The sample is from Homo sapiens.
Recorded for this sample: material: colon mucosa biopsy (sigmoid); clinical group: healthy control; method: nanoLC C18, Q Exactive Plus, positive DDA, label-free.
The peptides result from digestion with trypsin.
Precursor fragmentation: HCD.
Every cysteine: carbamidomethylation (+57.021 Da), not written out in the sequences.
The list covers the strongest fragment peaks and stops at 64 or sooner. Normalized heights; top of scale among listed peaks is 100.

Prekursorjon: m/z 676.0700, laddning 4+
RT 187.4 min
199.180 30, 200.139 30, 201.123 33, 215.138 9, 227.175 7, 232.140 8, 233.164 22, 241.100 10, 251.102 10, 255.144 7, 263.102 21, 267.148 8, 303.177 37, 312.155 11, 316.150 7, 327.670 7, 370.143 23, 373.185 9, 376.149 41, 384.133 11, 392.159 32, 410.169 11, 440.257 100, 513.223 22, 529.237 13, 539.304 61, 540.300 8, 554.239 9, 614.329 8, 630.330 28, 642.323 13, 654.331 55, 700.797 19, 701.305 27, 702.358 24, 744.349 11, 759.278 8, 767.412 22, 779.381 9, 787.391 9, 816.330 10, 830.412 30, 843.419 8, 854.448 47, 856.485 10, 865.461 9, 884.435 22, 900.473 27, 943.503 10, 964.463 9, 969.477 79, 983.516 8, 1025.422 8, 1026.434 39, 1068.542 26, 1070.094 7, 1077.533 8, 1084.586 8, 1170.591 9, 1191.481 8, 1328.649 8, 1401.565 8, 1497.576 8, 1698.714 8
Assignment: QVFDGLHMDPYDLTVDSLDVHAGR at M+1
Certainty: very likely, 90%
Calculated mass: 2699.2650 Da
Explained intensity: 52%
Backbone bonds with an ion: 8 of 23
Protein's organism: Homo sapiens
Fragment assignments: 200.139 a2, 201.123 internal-TV, 215.138 internal-LT, 232.140 y2, 263.102 internal-FD, 303.177 y3, 316.150 internal-TVD, 327.670 y6^2, 376.149 internal-DPY, 384.133 internal-HMD, 513.223 b9-H2O^2, 529.237 b5-H2O, 539.304 y5, 642.323 b6-H2O, 654.331 y6, 700.797 b12-H2O^2, 701.305 b12-H2O^2 13C, 767.412 y7, 779.381 b7-H2O, 854.448 y8, 969.477 y9, 1026.434 b9-NH3, 1068.542 y10, 1401.565 b12-NH3